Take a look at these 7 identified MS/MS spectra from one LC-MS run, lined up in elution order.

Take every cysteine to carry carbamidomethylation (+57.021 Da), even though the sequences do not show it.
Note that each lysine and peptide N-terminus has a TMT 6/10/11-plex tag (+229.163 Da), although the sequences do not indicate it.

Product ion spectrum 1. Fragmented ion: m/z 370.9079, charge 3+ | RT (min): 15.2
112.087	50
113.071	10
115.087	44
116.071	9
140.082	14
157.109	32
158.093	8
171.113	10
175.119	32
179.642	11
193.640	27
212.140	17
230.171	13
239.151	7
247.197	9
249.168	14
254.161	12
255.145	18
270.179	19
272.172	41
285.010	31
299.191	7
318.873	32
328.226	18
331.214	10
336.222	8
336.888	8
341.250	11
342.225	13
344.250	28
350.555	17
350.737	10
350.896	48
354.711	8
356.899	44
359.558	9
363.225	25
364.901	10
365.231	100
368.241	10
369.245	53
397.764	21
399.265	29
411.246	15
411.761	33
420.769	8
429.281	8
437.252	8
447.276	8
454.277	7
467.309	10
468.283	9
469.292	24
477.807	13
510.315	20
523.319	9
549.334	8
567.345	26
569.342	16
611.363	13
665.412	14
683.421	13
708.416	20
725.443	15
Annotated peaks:
175.119 → y(1)+
272.172 → y(2)+
725.443 → y(6)+
363.225 → y(6)++
193.640 → b(1)++
342.225 → b(4)++
157.109 → y(1)-H2O+
158.093 → y(1)-NH3+
254.161 → y(2)-H2O+
255.145 → y(2)-NH3+
411.246 → y(3)-NH3+
510.315 → y(4)-NH3+
611.363 → y(5)-NH3+
708.416 → y(6)-NH3+
354.711 → y(6)-NH3++
567.345 → b(3)-NH3+
411.761 → b(5)-NH3++
364.901 → parent-H2O+++
365.231 → parent-NH3+++
454.277 → PTVR internal
112.087 → immonium R-NH3
230.171 → cleaved tag
Match: RPTVRPR
Reliability: 99%
Next best: none in contention
Share of listed intensity explained: 44%
Precursor neutral mass: 1109.702 Da
Order not shown by the fragments: P2-V4

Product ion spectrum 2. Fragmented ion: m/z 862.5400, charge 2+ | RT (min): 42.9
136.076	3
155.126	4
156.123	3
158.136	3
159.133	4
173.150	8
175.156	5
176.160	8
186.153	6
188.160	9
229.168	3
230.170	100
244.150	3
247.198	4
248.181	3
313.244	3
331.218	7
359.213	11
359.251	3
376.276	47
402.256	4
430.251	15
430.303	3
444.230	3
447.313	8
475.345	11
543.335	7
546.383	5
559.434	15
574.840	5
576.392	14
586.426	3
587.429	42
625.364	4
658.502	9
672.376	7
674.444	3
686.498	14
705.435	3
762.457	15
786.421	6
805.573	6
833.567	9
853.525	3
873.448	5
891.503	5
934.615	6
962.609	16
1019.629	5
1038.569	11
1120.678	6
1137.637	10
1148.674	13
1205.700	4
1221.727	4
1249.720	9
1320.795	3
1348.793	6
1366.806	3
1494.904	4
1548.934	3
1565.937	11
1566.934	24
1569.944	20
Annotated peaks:
376.276 → y(1)+
475.345 → y(2)+
576.392 → y(3)+
705.435 → y(4)+
762.457 → y(5)+
891.503 → y(6)+
1038.569 → y(7)+
1137.637 → y(8)+
587.429 → b(1)+
686.498 → b(2)+
833.567 → b(3)+
962.609 → b(4)+
1019.629 → b(5)+
1148.674 → b(6)+
574.840 → b(6)++
1249.720 → b(7)+
625.364 → b(7)++
1348.793 → b(8)+
359.251 → y(1)-NH3+
559.434 → a(1)+
658.502 → a(2)+
805.573 → a(3)+
934.615 → a(4)+
1120.678 → a(6)+
1221.727 → a(7)+
1320.795 → a(8)+
853.525 → parent-H2O++
230.170 → cleaved tag
Match: KVFEGETVK
Reliability: 90%
Next best: none in contention
Share of listed intensity explained: 64%
Precursor neutral mass: 1723.065 Da
Order not shown by the fragments: none

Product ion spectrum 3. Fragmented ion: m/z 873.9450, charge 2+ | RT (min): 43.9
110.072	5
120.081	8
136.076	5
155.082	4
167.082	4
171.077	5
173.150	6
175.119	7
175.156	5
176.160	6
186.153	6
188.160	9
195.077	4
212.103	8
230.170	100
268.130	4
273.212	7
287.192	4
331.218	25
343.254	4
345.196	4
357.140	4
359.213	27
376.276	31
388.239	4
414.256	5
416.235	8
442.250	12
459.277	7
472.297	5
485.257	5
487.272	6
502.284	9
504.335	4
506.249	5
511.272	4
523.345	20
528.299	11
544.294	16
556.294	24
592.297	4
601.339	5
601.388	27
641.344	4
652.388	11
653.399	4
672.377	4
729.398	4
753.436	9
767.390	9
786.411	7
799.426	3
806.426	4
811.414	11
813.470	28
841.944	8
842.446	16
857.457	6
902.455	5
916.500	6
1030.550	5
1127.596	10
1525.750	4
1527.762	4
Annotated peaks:
376.276 → y(1)+
523.345 → y(2)+
652.388 → y(3)+
753.436 → y(4)+
916.500 → y(5)+
1030.550 → y(6)+
1127.596 → y(7)+
359.213 → b(1)+
506.249 → b(2)+
442.250 → b(2)-CH4SO+
556.294 → b(3)-CH4SO+
767.390 → b(5)-CH4SO+
331.218 → a(1)+
592.297 → a(3)+
841.944 → parent-CH4SO++
120.081 → immonium F
136.076 → immonium Y
230.170 → cleaved tag
842.446 → parent-CH4SO++ 13C
Match: EM(ox)NPNYTEFK
Reliability: 99%
Next best: none in contention
Share of listed intensity explained: 53%
Precursor neutral mass: 1745.875 Da
Order not shown by the fragments: none

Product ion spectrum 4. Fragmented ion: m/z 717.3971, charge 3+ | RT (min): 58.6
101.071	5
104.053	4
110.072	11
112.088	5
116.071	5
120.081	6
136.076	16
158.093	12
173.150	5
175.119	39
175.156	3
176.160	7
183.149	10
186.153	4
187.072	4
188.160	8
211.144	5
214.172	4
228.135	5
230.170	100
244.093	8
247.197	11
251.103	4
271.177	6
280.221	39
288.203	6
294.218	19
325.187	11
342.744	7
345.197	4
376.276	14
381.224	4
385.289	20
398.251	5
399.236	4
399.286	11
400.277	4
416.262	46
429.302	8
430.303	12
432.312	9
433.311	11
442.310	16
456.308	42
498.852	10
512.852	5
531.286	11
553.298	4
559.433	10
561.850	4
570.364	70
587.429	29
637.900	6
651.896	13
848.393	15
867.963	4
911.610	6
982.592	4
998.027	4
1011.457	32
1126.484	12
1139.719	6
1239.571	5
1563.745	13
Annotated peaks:
175.119 → y(1)+
288.203 → y(2)+
416.262 → y(3)+
531.286 → y(4)+
848.393 → y(7)+
1011.457 → y(8)+
1126.484 → y(9)+
1239.571 → y(10)+
1563.745 → y(13)+
587.429 → b(1)+
294.218 → b(1)++
342.744 → b(2)++
399.286 → b(3)++
911.610 → b(4)+
456.308 → b(4)++
512.852 → b(5)++
1139.719 → b(6)+
570.364 → b(6)++
651.896 → b(7)++
867.963 → b(11)++
158.093 → y(1)-NH3+
271.177 → y(2)-NH3+
398.251 → y(3)-H2O+
399.236 → y(3)-NH3+
561.850 → b(6)-NH3++
559.433 → a(1)+
183.149 → PL-CO internal
187.072 → GE internal
211.144 → PL internal
228.135 → LN internal
244.093 → DQ internal
325.187 → PLN internal
553.298 → PLNID internal
101.071 → immonium Q
104.053 → immonium M
112.088 → immonium R-NH3
136.076 → immonium Y
230.170 → cleaved tag
Match: KPLNIDYMGEDQLR
Reliability: 99%
Next best: none in contention
Share of listed intensity explained: 72%
Precursor neutral mass: 2149.169 Da
Order not shown by the fragments: M8-E10

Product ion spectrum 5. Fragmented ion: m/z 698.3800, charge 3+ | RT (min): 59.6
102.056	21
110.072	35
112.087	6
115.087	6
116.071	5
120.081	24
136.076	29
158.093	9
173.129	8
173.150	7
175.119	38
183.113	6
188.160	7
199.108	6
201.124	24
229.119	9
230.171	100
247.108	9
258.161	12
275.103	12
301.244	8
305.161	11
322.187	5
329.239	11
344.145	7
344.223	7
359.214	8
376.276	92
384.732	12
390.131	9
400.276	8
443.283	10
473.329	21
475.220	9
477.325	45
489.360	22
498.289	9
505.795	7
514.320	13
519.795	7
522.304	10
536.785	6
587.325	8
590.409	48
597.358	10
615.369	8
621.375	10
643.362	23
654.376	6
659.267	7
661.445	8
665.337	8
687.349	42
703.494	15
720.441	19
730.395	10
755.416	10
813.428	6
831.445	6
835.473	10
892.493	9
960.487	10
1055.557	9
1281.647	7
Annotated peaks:
175.119 → y(1)+
322.187 → y(2)+
522.304 → y(4)+
621.375 → y(5)+
720.441 → y(6)+
835.473 → y(7)+
1055.557 → y(9)+
1281.647 → y(11)+
359.214 → b(1)+
258.161 → b(2)++
519.795 → b(7)++
687.349 → b(10)++
158.093 → y(1)-NH3+
305.161 → y(2)-NH3+
498.289 → b(2)-NH3+
597.358 → b(3)-NH3+
659.267 → PPEGYD internal
102.056 → immonium E
112.087 → immonium R-NH3
120.081 → immonium F
136.076 → immonium Y
230.171 → cleaved tag
Match: ERVTPPEGYDVVTVFR
Reliability: 99%
Next best: none in contention
Share of listed intensity explained: 40%
Precursor neutral mass: 2092.118 Da
Order not shown by the fragments: V3-P5, P6-E7, G8-Y9, T13-V14

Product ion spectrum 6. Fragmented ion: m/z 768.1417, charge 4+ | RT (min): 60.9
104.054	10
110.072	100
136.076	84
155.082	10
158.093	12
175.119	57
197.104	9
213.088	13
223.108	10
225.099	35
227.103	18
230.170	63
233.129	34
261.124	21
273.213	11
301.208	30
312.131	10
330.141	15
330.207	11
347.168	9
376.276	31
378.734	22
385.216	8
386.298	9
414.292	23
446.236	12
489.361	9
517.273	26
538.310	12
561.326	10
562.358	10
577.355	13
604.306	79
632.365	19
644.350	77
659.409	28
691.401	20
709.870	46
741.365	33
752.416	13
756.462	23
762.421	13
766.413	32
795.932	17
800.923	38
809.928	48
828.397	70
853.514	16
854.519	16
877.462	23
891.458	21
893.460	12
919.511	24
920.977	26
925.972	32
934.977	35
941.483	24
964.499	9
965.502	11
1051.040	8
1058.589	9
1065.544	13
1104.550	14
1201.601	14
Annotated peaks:
175.119 → y(1)+
347.168 → y(3)+
446.236 → y(4)+
517.273 → y(5)+
604.306 → y(6)+
741.365 → y(7)+
828.397 → y(8)+
941.483 → y(9)+
1104.550 → y(10)+
1201.601 → y(11)+
301.208 → b(1)+
414.292 → b(2)+
577.355 → b(3)+
691.401 → b(4)+
919.511 → b(6)+
538.310 → b(7)++
644.350 → b(9)++
709.870 → b(10)++
766.413 → b(11)++
809.928 → b(12)++
891.458 → b(13)++
934.977 → b(14)++
158.093 → y(1)-NH3+
330.141 → y(3)-NH3+
1058.589 → b(7)-NH3+
800.923 → b(12)-H2O++
925.972 → b(14)-H2O++
273.213 → a(1)+
386.298 → a(2)+
197.104 → SH-CO internal
213.088 → PD internal
225.099 → SH internal
233.129 → PY-CO internal
261.124 → PY internal
312.131 → SHS internal
104.054 → immonium M
110.072 → immonium H
136.076 → immonium Y
230.170 → cleaved tag
Match: AIYNIDRPDMISYSPYISHSAVGDR
Reliability: 99%
Next best: none in contention
Share of listed intensity explained: 76%
Precursor neutral mass: 3068.538 Da
Order not shown by the fragments: I5-D6, P8-D9, G23-D24
Looks chimeric with: TQTTTMATGPEVPPPWK, 3+, precursor 767.42. Ions: y(1)+ 376.276, y(2)+ 562.358, y(3)+ 659.409, y(4)+ 756.462, b(5)+ 762.421, y(5)+ 853.514, b(6)+ 893.460, b(7)+ 964.499, b(8)+ 1065.544

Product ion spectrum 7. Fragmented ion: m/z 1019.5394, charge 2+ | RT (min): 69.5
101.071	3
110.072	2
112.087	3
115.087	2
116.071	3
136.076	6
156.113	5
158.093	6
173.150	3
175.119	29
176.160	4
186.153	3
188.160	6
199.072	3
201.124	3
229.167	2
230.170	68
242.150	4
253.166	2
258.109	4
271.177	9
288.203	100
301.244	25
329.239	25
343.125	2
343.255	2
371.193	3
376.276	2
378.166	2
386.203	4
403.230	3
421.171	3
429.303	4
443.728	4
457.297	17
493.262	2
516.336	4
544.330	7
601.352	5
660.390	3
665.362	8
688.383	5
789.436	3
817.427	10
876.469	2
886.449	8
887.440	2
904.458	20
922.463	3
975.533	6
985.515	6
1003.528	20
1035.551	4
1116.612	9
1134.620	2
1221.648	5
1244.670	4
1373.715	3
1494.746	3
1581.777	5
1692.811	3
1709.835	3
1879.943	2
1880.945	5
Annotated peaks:
175.119 → y(1)+
288.203 → y(2)+
403.230 → y(3)+
665.362 → y(5)+
922.463 → y(7)+
1035.551 → y(8)+
1134.620 → y(9)+
1221.648 → y(10)+
1494.746 → y(13)+
1581.777 → y(14)+
1709.835 → y(15)+
329.239 → b(1)+
457.297 → b(2)+
544.330 → b(3)+
601.352 → b(4)+
688.383 → b(5)+
817.427 → b(6)+
904.458 → b(7)+
1003.528 → b(8)+
1116.612 → b(9)+
1244.670 → b(10)+
1373.715 → b(11)+
158.093 → y(1)-NH3+
271.177 → y(2)-NH3+
386.203 → y(3)-NH3+
1692.811 → y(15)-NH3+
886.449 → b(7)-H2O+
887.440 → b(7)-NH3+
985.515 → b(8)-H2O+
301.244 → a(1)+
429.303 → a(2)+
516.336 → a(3)+
660.390 → a(5)+
789.436 → a(6)+
876.469 → a(7)+
975.533 → a(8)+
242.150 → IQ internal
258.109 → QE internal
371.193 → IQE internal
378.166 → YVD internal
421.171 → QEY internal
101.071 → immonium Q
112.087 → immonium R-NH3
136.076 → immonium Y
230.170 → cleaved tag
Match: VQSGSESVIQEYVDLR
Reliability: 99%
Next best: none in contention
Share of listed intensity explained: 89%
Precursor neutral mass: 2037.064 Da
Order not shown by the fragments: Y12-V13

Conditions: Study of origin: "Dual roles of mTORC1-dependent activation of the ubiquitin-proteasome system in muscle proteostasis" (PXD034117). Sample organism: Mus musculus. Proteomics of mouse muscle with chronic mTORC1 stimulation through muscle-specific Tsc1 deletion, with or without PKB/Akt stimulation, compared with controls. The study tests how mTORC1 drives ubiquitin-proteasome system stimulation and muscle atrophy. The sample: material: skeletal muscle. The protease used was trypsin. The spectra were recorded on Q Exactive HF.